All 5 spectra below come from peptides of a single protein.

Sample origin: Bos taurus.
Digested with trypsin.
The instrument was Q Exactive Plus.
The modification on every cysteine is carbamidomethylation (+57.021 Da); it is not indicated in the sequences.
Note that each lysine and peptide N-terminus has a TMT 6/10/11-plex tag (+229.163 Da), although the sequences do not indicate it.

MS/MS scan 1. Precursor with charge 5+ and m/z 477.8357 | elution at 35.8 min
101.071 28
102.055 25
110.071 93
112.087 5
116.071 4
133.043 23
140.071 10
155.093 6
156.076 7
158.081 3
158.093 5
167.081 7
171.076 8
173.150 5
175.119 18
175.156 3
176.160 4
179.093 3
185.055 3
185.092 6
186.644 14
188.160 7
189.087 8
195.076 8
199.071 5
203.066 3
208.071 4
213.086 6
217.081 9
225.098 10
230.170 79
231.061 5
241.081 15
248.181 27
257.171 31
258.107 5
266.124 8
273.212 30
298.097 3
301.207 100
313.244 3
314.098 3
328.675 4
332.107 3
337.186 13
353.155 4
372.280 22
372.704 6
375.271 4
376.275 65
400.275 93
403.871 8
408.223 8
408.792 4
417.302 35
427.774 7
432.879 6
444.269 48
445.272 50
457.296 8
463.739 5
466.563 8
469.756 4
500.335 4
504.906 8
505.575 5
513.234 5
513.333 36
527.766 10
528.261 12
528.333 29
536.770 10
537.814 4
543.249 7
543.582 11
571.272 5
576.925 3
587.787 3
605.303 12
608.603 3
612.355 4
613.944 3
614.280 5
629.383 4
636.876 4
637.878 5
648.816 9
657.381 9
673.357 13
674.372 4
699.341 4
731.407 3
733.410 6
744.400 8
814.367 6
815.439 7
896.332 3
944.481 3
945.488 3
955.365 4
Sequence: AVQETDDTSHQEAACHK (firm)
Assigned peaks: y1 at 376.275 | y2 at 513.333 | y2++ at 257.171 | y3 at 673.357 | y3++ at 337.186 | y4 at 744.400 | y4++ at 372.704 | y5 at 815.439 | y5++ at 408.223 | y6 at 944.481 | y7++ at 536.770 | y8++ at 605.303 | y8+++ at 403.871 | y9++ at 648.816 | y9+++ at 432.879 | y10++ at 699.341 | y10+++ at 466.563 | y11+++ at 504.906 | y12++ at 814.367 | y12+++ at 543.249 | y13+++ at 576.925 | b1 at 301.207 | b2 at 400.275 | b3 at 528.333 | b4 at 657.381 | y3-NH3++ at 328.675 | y6-H2O++ at 463.739 | y7-H2O++ at 527.766 | y7-NH3++ at 528.261 | a1 at 273.212 | a2 at 372.280 | a3 at 500.335 | a4 at 629.383 | internal TS-H2O at 171.076 | internal TS at 189.087 | internal TD-H2O at 199.071 | internal DD-CO at 203.066 | internal TD at 217.081 | internal SH at 225.098 | internal DD at 231.061 | internal QE at 258.107 | internal HQ at 266.124 | internal CH at 298.097 | internal TDD-H2O at 314.098 | internal TDD at 332.107 | internal SHQ at 353.155 | Imm-Q at 101.071 | Imm-E at 102.055 | Imm-H at 110.071 | Imm-C(cam) at 133.043 | tag ion at 230.170 | y12+++ isotope at 543.582 | y6 isotope at 945.488

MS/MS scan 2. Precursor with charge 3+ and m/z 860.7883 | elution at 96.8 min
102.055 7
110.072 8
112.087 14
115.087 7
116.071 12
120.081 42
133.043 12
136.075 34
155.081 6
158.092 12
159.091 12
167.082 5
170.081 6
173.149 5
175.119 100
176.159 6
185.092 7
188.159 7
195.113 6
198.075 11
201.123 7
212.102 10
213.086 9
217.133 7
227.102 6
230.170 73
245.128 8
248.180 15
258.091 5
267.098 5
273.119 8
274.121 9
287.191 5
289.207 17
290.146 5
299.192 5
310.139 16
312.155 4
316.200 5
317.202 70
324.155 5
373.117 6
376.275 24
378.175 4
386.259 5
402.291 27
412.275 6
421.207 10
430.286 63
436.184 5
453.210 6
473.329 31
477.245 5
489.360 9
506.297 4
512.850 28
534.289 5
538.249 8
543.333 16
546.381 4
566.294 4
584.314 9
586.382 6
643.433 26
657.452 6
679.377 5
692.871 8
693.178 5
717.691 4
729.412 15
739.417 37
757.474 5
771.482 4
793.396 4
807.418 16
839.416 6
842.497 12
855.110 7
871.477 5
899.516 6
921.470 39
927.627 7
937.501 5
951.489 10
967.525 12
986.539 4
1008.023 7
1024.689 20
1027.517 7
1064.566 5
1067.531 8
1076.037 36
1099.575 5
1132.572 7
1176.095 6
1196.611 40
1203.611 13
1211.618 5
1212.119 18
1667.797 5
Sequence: SLPPDVEFNRPFLCILYDR (firm)
Assigned peaks: y1 at 175.119 | y2 at 290.146 | y3 at 453.210 | y4 at 566.294 | y5 at 679.377 | y6 at 839.416 | y8 at 1099.575 | y9 at 1196.611 | y12++ at 807.418 | y14++ at 921.470 | y16++ at 1027.517 | y17++ at 1076.037 | y17+++ at 717.691 | y18++ at 1132.572 | b1 at 317.202 | b2 at 430.286 | b5 at 739.417 | b7 at 967.525 | b10++ at 692.871 | b13++ at 871.477 | b14++ at 951.489 | b15++ at 1008.023 | b16++ at 1064.566 | b18++ at 1203.611 | y1-NH3 at 158.092 | y2-NH3 at 273.119 | y3-NH3 at 436.184 | y17-NH3++ at 1067.531 | b2-H2O at 412.275 | b9-NH3 at 1211.618 | a1 at 289.207 | a2 at 402.291 | p-NH3+++ at 855.110 | internal PD-CO at 185.092 | internal PP at 195.113 | internal PD at 213.086 | internal PF-CO at 217.133 | internal PF at 245.128 | internal LC at 274.121 | internal PPD at 310.139 | internal PDV at 312.155 | internal PPDVE at 538.249 | Imm-E at 102.055 | Imm-R-NH3 at 112.087 | Imm-F at 120.081 | Imm-C(cam) at 133.043 | Imm-Y at 136.075 | tag ion at 230.170

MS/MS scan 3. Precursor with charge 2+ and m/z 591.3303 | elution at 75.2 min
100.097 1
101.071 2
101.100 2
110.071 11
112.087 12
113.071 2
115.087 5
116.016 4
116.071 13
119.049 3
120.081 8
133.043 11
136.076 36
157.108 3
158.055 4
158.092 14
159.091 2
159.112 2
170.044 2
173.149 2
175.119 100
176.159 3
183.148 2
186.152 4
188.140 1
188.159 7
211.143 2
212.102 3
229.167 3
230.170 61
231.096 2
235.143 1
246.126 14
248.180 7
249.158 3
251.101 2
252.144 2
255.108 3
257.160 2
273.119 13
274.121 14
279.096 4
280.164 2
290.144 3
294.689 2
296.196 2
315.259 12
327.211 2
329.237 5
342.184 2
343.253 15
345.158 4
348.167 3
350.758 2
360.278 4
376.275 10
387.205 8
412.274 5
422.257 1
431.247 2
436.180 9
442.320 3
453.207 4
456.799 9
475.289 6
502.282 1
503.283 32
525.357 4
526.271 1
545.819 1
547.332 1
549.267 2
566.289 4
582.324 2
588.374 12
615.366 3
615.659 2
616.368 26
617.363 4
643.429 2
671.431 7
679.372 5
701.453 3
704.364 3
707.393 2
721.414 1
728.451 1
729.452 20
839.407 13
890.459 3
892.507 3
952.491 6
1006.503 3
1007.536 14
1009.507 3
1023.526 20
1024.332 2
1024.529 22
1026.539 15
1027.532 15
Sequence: LCILYDR (firm)
Assigned peaks: y1 at 175.119 | y2 at 290.144 | y3 at 453.207 | y4 at 566.289 | y5 at 679.372 | y6 at 839.407 | b1 at 343.253 | b2 at 503.283 | b3 at 616.368 | b4 at 729.452 | b5 at 892.507 | b6 at 1007.536 | y1-H2O at 157.108 | y1-NH3 at 158.092 | y2-NH3 at 273.119 | y3-NH3 at 436.180 | y4-NH3 at 549.267 | a1 at 315.259 | a2 at 475.289 | a3 at 588.374 | a4 at 701.453 | p-H2O++ at 582.324 | internal CI-CO at 246.126 | internal YD-CO at 251.101 | internal CI at 274.121 | internal YD at 279.096 | internal CIL at 387.205 | Imm-R-NH3 at 112.087 | Imm-C(cam) at 133.043 | Imm-Y at 136.076 | tag ion at 230.170

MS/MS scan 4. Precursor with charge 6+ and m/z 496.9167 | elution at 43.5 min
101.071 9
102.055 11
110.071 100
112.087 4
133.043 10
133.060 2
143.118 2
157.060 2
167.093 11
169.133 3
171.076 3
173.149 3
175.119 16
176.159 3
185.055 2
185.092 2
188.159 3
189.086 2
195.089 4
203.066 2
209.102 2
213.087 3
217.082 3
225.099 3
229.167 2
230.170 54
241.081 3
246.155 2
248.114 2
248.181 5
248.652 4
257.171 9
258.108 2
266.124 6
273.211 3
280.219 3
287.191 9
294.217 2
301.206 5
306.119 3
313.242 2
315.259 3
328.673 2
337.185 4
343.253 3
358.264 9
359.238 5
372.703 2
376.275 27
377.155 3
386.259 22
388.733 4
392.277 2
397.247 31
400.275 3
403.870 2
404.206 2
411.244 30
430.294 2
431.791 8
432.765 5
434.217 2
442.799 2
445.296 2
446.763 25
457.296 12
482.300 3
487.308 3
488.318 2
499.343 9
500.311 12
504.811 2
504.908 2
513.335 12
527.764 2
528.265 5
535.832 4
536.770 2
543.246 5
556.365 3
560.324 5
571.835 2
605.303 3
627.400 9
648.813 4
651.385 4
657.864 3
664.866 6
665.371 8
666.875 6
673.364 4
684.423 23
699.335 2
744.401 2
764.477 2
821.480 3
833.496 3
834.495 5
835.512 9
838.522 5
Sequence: GVLQGHAVQETDDTSHQEAACHK (firm)
Assigned peaks: y1 at 376.275 | y2 at 513.335 | y2++ at 257.171 | y3 at 673.364 | y3++ at 337.185 | y4 at 744.401 | y4++ at 372.703 | y7++ at 536.770 | y8++ at 605.303 | y8+++ at 403.870 | y9++ at 648.813 | y10++ at 699.335 | y11+++ at 504.908 | y12+++ at 543.246 | b1 at 287.191 | b2 at 386.259 | b3 at 499.343 | b4 at 627.400 | b5 at 684.423 | b6 at 821.480 | b6++ at 411.244 | b7++ at 446.763 | b9++ at 560.324 | y3-NH3++ at 328.673 | y7-H2O++ at 527.764 | y7-NH3++ at 528.265 | a2 at 358.264 | internal TS-H2O at 171.076 | internal TS at 189.086 | internal HA at 209.102 | internal TD at 217.082 | internal SH at 225.099 | internal QE at 258.108 | internal HQ at 266.124 | Imm-Q at 101.071 | Imm-E at 102.055 | Imm-H at 110.071 | Imm-C(cam) at 133.043 | tag ion at 230.170 | y8+++ isotope at 404.206

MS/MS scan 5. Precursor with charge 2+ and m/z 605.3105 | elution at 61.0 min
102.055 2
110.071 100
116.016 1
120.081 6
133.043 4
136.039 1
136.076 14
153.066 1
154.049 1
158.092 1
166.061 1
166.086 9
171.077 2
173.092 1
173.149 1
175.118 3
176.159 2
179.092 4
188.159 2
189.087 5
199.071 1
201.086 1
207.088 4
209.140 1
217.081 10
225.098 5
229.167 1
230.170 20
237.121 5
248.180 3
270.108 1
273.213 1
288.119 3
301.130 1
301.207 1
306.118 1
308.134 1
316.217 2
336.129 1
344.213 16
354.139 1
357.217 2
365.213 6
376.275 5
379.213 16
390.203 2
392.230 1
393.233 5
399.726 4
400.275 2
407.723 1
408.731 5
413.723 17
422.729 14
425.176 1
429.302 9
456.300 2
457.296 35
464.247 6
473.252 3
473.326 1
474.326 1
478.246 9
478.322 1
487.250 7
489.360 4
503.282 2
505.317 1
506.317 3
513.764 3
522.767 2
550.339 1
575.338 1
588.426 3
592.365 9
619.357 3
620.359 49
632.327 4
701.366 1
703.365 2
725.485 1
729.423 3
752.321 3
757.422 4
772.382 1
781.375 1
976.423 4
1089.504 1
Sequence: NLYHSEAF (firm)
Assigned peaks: y1 at 166.086 | y2 at 237.121 | b1 at 344.213 | b2 at 457.296 | b3 at 620.359 | b4 at 757.422 | b4++ at 379.213 | b5++ at 422.729 | b6++ at 487.250 | b7++ at 522.767 | b5-H2O++ at 413.723 | b6-H2O++ at 478.246 | b7-H2O++ at 513.764 | a1 at 316.217 | a2 at 429.302 | a3 at 592.365 | a4 at 729.423 | internal EA-CO at 173.092 | internal SE-CO at 189.087 | internal SE-H2O at 199.071 | internal EA at 201.086 | internal HS-H2O at 207.088 | internal SE at 217.081 | internal HS at 225.098 | internal SEA-H2O at 270.108 | internal SEA at 288.119 | internal YH at 301.130 | internal HSE-H2O at 336.129 | internal HSE at 354.139 | internal HSEA at 425.176 | Imm-E at 102.055 | Imm-H at 110.071 | Imm-F at 120.081 | Imm-Y at 136.076 | tag ion at 230.170

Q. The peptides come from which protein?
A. Alpha-1-antiproteinase (SERPINA1, P34955).

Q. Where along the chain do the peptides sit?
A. GVLQGHAVQETDDTSHQEAACHK (25-47), AVQETDDTSHQEAACHK (31-47), NLYHSEAF (158-165), SLPPDVEFNRPFLCILYDR (381-399), LCILYDR (393-399).

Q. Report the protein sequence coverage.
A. Covered: 50 of 416 residues = 12%.